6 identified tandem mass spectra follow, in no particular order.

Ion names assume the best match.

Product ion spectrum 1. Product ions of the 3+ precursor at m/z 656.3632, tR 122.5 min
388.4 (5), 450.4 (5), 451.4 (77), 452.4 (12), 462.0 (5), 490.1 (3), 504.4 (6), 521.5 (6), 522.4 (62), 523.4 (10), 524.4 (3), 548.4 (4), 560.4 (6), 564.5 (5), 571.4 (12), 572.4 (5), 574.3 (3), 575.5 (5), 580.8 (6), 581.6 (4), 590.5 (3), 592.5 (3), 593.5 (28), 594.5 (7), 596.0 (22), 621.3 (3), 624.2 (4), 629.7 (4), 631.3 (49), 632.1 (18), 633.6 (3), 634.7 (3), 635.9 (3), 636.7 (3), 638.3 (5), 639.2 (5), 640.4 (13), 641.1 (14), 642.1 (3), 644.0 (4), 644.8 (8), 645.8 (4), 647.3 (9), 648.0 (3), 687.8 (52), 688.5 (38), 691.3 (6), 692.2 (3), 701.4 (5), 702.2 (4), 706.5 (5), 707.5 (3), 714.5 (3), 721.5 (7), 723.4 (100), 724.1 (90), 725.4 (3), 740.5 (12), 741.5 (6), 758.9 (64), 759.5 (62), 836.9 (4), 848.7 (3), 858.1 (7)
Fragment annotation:
| m/z | ion |
|---|---|
| 451.4 | y1 |
| 452.4 | y1 13C |
| 522.4 | y2 |
| 523.4 | y2 13C |
| 590.5 | b3 |
| 593.5 | y3 |
| 594.5 | y3 13C |
| 596.0 | b9 2+ |
| 631.3 | b10 2+ |
| 687.8 | b11 2+ |
| 706.5 | y4 |
| 721.5 | b4 |
| 723.4 | b12 2+ |
| 758.9 | b13 2+ |
| 848.7 | y6 |
Suggested sequence: (tmtpro)-DLGMPDGEAALAAK(tmtpro)
Posterior probability: 0.99
Monoisotopic mass: 1966.0691 Da
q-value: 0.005
Source protein: KN motif and ankyrin repeat domain-containing protein 2 (KANK2, Q63ZY3)
Species: Homo sapiens

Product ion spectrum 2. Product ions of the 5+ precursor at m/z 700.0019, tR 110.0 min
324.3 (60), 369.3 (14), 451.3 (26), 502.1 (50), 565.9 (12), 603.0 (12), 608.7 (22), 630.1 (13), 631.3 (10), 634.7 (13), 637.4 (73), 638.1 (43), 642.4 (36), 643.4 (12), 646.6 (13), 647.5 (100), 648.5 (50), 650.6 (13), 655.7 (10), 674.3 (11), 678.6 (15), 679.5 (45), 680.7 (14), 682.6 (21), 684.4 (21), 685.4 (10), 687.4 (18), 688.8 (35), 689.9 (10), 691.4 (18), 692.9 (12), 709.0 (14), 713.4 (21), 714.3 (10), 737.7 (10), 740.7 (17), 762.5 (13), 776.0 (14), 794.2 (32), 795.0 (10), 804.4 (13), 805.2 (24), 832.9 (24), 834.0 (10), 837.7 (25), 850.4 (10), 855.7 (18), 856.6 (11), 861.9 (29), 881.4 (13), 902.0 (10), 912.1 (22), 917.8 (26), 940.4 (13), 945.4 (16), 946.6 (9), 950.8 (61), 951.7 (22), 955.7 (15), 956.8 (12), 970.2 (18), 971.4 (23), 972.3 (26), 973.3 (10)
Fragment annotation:
| m/z | ion |
|---|---|
| 324.3 | y3 2+ |
| 369.3 | b1 2+ |
| 451.3 | y1 |
| 502.1 | b4 2+ |
| 642.4 | b7 2+ |
| 647.5 | y3 |
| 648.5 | y3 13C |
| 740.7 | b9 2+ |
| 794.2 | y12 2+ |
| 837.7 | y13 2+ |
| 912.1 | b12 2+ |
| 955.7 | b13 2+ |
Suggested sequence: (tmtpro)-K(tmtpro)PPAPPSPVQSQSPSTNWSPAVPVK(tmtpro)
Posterior probability: 0.90
Monoisotopic mass: 3494.9707 Da
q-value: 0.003
Source protein: Serine/arginine repetitive matrix protein 1 (SRRM1, Q8IYB3)
Species: Homo sapiens

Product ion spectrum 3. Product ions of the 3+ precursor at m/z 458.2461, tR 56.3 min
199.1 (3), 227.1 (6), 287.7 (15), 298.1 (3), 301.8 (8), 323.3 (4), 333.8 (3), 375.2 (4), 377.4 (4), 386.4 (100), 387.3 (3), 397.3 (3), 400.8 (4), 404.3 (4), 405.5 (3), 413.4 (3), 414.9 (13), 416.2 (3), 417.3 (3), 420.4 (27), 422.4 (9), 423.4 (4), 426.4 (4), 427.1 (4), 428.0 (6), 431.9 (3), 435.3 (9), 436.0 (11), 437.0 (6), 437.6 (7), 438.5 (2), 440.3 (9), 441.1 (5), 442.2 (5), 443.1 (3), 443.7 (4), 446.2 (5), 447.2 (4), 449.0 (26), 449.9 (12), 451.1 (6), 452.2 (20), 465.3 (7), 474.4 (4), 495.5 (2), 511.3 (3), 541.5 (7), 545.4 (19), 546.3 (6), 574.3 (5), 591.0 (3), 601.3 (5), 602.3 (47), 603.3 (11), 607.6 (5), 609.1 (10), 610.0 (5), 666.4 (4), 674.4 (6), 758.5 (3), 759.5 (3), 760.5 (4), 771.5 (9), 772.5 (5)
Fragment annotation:
| m/z | ion |
|---|---|
| 301.8 | b2 2+ |
| 375.2 | y3 |
| 386.4 | y7 2+ |
| 414.9 | b4 2+ |
| 465.3 | b1 |
| 474.4 | y4 |
| 545.4 | y5 |
| 546.3 | y5 13C |
| 574.3 | a2 |
| 602.3 | b2 |
| 603.3 | b2 13C |
| 674.4 | y6 |
| 771.5 | y7 |
| 772.5 | y7 13C |
Suggested sequence: (tmtpro)-C(cam)HPEAVTVR
Posterior probability: 0.95
Monoisotopic mass: 1371.7254 Da
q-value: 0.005
Source protein: Tyrosine-protein phosphatase non-receptor type 13 (PTPN13, Q12923)
Species: Homo sapiens

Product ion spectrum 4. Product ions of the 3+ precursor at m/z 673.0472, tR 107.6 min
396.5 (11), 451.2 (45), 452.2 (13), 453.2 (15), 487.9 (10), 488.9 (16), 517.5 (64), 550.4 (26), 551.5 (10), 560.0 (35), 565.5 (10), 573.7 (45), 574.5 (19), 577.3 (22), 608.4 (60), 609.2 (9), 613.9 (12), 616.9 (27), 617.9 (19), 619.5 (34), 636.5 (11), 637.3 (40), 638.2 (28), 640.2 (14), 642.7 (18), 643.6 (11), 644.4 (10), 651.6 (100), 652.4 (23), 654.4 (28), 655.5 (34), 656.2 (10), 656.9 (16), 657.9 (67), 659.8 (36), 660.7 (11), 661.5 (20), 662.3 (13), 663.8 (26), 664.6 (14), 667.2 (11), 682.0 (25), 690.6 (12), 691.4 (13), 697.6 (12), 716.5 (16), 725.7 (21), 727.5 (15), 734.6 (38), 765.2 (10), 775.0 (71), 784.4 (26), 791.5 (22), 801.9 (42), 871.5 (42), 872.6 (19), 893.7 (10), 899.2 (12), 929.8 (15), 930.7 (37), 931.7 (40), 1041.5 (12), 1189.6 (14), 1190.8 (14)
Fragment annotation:
| m/z | ion |
|---|---|
| 396.5 | b4 2+ |
| 451.2 | y1 |
| 452.2 | y1 13C |
| 453.2 | b5 2+ |
| 488.9 | b6 2+ |
| 517.5 | b7 2+ or y12 3+ |
| 550.4 | y2 |
| 551.5 | y2 13C |
| 573.7 | b8 2+ |
| 608.4 | b9-H2O 2+ |
| 613.9 | y9 2+ |
| 637.3 | y3 |
| 654.4 | b3 |
| 667.2 | parent-H2O 3+ |
| 691.4 | b10 2+ |
| 734.6 | b11 2+ |
| 784.4 | y4 |
| 791.5 | b4 |
| 871.5 | y5 |
| 872.6 | y5 13C |
| 1041.5 | y7 |
Suggested sequence: (tmtpro)-YSVHNAGISFSVK(tmtpro)
Posterior probability: 0.99
Monoisotopic mass: 2016.1290 Da
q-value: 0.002
Source protein: DNA mismatch repair protein Mlh1 (MLH1, P40692)
Species: Homo sapiens

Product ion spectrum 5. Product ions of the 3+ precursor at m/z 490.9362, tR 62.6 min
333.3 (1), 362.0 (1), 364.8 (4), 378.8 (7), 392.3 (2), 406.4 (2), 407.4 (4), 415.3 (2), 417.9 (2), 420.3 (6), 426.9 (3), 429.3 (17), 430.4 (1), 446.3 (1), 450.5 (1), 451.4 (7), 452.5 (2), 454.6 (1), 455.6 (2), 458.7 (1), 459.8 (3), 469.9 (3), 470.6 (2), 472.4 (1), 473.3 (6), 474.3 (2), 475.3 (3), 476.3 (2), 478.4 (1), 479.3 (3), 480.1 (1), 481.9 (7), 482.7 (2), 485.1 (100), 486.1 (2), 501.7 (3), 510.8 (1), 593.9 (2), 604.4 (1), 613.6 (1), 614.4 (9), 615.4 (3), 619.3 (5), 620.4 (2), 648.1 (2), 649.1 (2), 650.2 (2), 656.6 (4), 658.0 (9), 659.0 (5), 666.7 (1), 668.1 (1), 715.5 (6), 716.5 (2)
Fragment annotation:
| m/z | ion |
|---|---|
| 426.9 | y4 2+ |
| 429.3 | b5 2+ |
| 451.4 | y1 |
| 452.5 | y1 13C |
| 485.1 | parent-H2O 3+ |
| 614.4 | y2 |
| 615.4 | y2 13C |
| 619.3 | b3 |
| 620.4 | b3 13C |
| 715.5 | y3 |
| 716.5 | y3 13C |
Suggested sequence: (tmtpro)-GPC(cam)HTYK(tmtpro)
Posterior probability: 0.90
Monoisotopic mass: 1469.7946 Da
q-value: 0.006
Source protein: Fibronectin type-III domain-containing protein 3A (FNDC3A, Q9Y2H6)
Species: Homo sapiens

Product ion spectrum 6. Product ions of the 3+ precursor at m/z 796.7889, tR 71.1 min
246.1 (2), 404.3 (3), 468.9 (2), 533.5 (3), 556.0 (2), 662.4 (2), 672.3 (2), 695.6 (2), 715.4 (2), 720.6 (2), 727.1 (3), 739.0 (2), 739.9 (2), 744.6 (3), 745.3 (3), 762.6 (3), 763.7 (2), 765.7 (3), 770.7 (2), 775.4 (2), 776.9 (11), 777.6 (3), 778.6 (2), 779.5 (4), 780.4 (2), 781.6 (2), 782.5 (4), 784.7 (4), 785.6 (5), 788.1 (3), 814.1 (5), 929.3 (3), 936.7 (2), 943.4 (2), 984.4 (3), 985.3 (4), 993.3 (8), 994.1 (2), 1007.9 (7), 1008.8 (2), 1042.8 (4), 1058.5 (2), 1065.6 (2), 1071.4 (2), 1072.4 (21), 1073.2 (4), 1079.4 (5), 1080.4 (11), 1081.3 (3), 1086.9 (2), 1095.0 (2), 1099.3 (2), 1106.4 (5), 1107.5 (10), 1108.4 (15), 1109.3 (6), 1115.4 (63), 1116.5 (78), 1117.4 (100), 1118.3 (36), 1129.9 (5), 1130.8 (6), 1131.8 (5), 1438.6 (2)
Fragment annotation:
| m/z | ion |
|---|---|
| 246.1 | y2 |
| 404.3 | b1 |
| 533.5 | y6 2+ |
| 727.1 | b7 2+ |
| 762.6 | b4 |
| 763.7 | b4 13C |
| 814.1 | y8 2+ |
| 929.3 | y10 2+ |
| 936.7 | y5 |
| 993.3 | y11 2+ |
| 1007.9 | b9 2+ |
| 1065.6 | y6 |
| 1072.4 | b10 2+ |
| 1107.5 | b11 2+ |
Suggested sequence: (tmtpro)-VQTEK(tmtpro)EEK(tmtpro)EEAR
Posterior probability: 0.90
Monoisotopic mass: 2387.3478 Da
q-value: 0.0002
Source protein: Pre-mRNA-processing factor 40 homolog A (PRPF40A, O75400)
Species: Homo sapiens

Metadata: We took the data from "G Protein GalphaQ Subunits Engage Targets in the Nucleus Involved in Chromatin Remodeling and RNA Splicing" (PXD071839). Biological source: Homo sapiens. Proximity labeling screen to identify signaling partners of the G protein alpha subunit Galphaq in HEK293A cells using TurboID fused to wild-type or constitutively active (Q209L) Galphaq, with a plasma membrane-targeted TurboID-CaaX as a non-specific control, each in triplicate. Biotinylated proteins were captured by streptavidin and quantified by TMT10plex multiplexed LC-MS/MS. Sample conditions: strain: HEK293A; material: cells; extract: streptavidin pulldown of biotinylated proteins; multiplexed conditions: Galphaq(Q209L)-TurboID, Galphaq(wild type)-TurboID, TurboID-CaaX control. Protease for the digest: trypsin. Tandem mass spectra were obtained on Orbitrap Fusion by means of CID fragmentation. Fragments were measured at unit resolution, so match them within 0.5 m/z.